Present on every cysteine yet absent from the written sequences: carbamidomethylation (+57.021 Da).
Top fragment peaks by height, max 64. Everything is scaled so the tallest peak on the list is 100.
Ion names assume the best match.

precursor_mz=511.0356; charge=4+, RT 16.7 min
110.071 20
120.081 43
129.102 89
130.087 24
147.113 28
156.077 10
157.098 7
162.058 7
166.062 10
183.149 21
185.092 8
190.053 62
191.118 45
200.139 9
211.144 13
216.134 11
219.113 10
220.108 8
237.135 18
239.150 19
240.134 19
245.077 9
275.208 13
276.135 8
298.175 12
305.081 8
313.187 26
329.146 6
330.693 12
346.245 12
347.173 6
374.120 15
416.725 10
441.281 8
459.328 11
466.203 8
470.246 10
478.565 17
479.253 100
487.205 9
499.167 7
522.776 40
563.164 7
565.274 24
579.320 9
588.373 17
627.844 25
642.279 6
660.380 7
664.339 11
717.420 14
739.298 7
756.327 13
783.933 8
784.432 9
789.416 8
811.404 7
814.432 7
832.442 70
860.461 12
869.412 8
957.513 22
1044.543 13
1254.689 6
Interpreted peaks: y1 = 147.113; y7 = 660.380; y7++ = 330.693; y8 = 789.416; y9 = 860.461; y10 = 957.513; y11 = 1044.543; y11++ = 522.776; y12++ = 579.320; y13 = 1254.689; y13++ = 627.844; y16++ = 783.933; b2 = 219.113; b3 = 347.173; y1-H2O = 129.102; y1-NH3 = 130.087; y2-H2O = 200.139; a2 = 191.118; internal-PLS = 298.175; internal-KPS = 313.187; internal-KPSK = 441.281; F immonium = 120.081; y16++ isotope = 784.432
Possible identities:
* AFQKPSKPLSPAETRGGAAK | 0.99
PTMs: none
Molecular formula: C90H149N27O27
Calculated monoisotopic mass: 2040.1116 Da
Precursor mass error: +0.8 ppm
Cleavages seen: 11 of 19
Observed mass: 2040.113 Da

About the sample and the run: The sample: run type: standard. Fragmentation = HCD. The sample consists of synthetic peptides.